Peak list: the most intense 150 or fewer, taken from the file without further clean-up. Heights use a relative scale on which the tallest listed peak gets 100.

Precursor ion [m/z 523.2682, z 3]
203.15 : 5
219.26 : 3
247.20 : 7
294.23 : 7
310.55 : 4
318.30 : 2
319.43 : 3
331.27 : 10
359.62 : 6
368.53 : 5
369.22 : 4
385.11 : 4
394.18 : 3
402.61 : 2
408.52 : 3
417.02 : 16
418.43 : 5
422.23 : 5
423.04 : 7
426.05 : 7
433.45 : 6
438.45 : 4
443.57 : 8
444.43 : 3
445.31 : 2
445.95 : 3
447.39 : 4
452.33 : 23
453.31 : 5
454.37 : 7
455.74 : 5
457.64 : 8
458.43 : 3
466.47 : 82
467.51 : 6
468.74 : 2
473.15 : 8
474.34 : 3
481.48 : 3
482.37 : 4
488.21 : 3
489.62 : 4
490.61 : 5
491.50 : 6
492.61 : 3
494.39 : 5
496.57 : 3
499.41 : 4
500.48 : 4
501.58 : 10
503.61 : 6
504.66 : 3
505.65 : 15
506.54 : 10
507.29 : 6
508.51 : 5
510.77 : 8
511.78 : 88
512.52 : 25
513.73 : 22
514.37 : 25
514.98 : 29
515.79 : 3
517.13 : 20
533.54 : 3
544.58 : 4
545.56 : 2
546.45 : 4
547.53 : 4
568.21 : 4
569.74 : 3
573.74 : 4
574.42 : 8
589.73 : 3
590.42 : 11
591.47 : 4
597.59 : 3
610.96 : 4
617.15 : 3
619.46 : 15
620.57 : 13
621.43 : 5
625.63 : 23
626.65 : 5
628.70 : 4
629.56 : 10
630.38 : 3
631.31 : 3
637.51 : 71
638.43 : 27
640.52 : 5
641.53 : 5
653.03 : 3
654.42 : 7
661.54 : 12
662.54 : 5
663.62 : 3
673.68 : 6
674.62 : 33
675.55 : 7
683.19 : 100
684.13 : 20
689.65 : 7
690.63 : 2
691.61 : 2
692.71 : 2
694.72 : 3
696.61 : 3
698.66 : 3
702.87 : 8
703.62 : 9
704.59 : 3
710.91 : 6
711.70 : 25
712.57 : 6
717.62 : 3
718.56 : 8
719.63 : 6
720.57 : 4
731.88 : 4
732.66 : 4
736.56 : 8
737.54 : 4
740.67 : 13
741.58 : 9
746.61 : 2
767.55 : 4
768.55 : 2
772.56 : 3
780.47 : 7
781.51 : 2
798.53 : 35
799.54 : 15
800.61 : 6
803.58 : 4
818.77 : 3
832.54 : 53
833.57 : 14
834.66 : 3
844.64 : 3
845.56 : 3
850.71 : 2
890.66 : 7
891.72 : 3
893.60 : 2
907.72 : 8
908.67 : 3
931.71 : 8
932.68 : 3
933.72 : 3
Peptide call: KGEQFAGNVNTQFK, 0.99
Modifications: none
Calculated mass: 1566.7791 Da
Explained intensity: 36%
Bonds covered: 4 of 13
Neutral mass: 1566.783 Da
Peak identities: 331.27 = b6^2 | 417.02 = b8^2 or y7-H2O^2 | 466.47 = b9^2 | 514.37 = b10-H2O^2 | 590.42 = b5 | 591.47 = b5 iso1 | 619.46 = y5-H2O | 637.51 = y5 | 638.43 = y5 iso1 | 661.54 = b6 | 662.54 = b6 iso1 | 683.19 = y12-H2O^2 | 711.70 = b13^2 or y13-H2O^2 | 718.56 = b7 or y6-H2O | 736.56 = y6 | 737.54 = y6 iso1 | 832.54 = b8 | 833.57 = b8 iso1 | 907.72 = y8 | 908.67 = y8 iso1

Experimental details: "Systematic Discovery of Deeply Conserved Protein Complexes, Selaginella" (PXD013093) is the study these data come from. The sample was taken from Selaginella moellendorffii. Sample conditions: run type: fraction series; material: green tissue; extract: native protein extract, size exclusion chromatography; fraction: SEC fraction 04. Digestion enzyme: trypsin. Instrument | Orbitrap Fusion Lumos. The fragment scans are low resolution (about ±0.5 m/z).